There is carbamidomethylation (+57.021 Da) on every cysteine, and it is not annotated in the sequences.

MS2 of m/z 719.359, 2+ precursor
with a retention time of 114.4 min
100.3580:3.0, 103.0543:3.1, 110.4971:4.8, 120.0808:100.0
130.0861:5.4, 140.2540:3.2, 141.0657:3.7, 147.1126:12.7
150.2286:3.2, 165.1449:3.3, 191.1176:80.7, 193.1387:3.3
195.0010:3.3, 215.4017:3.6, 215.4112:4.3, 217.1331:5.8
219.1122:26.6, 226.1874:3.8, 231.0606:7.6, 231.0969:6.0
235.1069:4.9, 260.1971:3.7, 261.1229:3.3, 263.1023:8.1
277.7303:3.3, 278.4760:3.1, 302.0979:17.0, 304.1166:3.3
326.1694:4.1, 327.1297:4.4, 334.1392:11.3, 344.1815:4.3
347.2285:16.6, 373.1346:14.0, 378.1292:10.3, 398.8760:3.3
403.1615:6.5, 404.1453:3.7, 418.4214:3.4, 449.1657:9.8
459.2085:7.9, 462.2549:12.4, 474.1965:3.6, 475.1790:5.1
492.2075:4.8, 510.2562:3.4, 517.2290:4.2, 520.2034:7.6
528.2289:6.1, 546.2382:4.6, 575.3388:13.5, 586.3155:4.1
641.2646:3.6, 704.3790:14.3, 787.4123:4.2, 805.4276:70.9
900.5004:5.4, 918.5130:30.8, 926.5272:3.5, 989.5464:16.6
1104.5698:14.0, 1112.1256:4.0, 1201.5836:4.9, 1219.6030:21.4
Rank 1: AFDDAITELDSIK
How sure: almost certain
Elemental formula: C63H100N14O24; Bond coverage: 11 of 12; Protein: 14-3-3 domain-containing protein (ywhaz, A0A671TNW1); Position in protein: 196-208; Organism: Sparus aurata; Observed mass: 1436.703 Da
What each peak is:
immonium F: 120.08
y_1-NH3: 130.09
y_1: 147.11
a_2: 191.12
b_2: 219.11
internal DD: 231.06
internal TE: 231.10
internal FD-CO: 235.11
y_2: 260.20
internal FD: 263.10
internal DDA: 302.10
b_3: 334.14
y_6-NH3++: 344.18
y_3: 347.23
internal FDD: 378.13
b_4: 449.17
internal TELD: 459.21
y_4: 462.25
a_5: 492.21
b_5: 520.20
y_5: 575.34
y_6: 704.38
y_7-H2O: 787.41
y_7: 805.43
y_8-H2O: 900.50
y_8: 918.51
y_9: 989.55
y_10: 1104.57
y_11-H2O: 1201.58
y_11: 1219.60

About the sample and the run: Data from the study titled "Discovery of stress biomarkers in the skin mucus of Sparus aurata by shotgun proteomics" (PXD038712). The sample analysed here came from Sparus aurata. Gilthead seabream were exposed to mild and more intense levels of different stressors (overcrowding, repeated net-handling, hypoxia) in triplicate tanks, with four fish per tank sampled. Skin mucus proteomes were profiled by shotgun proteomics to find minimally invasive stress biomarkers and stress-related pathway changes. Sample details: material: skin mucus; treatment: hypoxia. Cleavage enzyme: trypsin. Note that the instrument was Q Exactive.